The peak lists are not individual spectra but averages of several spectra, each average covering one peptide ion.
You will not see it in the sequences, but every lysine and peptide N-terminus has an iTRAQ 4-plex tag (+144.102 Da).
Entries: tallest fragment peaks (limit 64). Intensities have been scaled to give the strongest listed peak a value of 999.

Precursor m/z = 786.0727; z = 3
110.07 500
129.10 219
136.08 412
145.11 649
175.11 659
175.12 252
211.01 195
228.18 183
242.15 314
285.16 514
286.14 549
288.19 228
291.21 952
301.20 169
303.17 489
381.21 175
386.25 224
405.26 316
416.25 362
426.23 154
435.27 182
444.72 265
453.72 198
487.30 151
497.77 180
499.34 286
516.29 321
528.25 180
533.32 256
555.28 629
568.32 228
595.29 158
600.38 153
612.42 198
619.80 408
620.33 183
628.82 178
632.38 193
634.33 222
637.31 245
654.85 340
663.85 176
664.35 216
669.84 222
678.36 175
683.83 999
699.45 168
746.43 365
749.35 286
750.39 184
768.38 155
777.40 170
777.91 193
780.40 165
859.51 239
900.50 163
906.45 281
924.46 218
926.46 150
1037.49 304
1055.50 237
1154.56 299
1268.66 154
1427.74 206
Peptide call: MSMKEVDEQMLNVQNK, 99%
Theoretical neutral mass: 2355.1962 Da | Residues the ladder does not order: M1-V6
Fragment ions: cleaved tag = 145.11; y1 = 291.21; y2 = 405.26; b6^2 = 497.77; y3-NH3 = 516.29; y3 = 533.32; b7^2 = 555.28; b8^2 = 619.80; y4 = 632.38; b9^2 = 683.83; y5 = 746.43; b10^2 = 749.35; prec-NH3^3 = 780.40; y6 = 859.51

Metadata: Source organism: Plasmodium falciparum. Fragmentation used: HCD.